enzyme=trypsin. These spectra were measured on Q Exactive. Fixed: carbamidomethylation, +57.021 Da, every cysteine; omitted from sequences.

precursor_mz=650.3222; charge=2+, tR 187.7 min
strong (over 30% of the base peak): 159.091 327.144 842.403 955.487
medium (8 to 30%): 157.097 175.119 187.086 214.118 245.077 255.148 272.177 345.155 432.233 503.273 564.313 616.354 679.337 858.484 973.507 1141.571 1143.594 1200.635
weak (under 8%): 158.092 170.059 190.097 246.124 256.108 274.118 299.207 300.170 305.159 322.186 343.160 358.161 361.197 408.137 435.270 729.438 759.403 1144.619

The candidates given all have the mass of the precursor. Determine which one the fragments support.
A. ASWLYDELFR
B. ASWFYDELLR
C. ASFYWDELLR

A; ASWLYDELFR. Ion matches (b and y): 9 for A, 4 for B and 2 for C.

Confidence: 99%
Fragment ions:
* 158.092 = y1-NH3
* 159.091 = imm W
* 175.119 = y1
* 245.077 = internal DE
* 246.124 = internal SW-CO
* 256.108 = internal SW-H2O
* 272.177 = internal WL-CO
* 274.118 = internal SW
* 300.170 = internal WL
* 305.159 = y2-NH3
* 322.186 = y2
* 327.144 = b3-H2O
* 345.155 = b3
* 358.161 = internal DEL
* 408.137 = internal YDE
* 435.270 = y3
* 564.313 = y4
* 679.337 = y5
* 842.403 = y6
* 955.487 = y7
* 1141.571 = y8
Further peaks fit a co-eluting peptide: VGGLDELIAAWR (2+), giving b2 157.097, b3 214.118, y2 361.197, y3 432.233, y4 503.273, y5 616.354, y6 729.438, y7 858.484, y8 973.507, y11 1200.635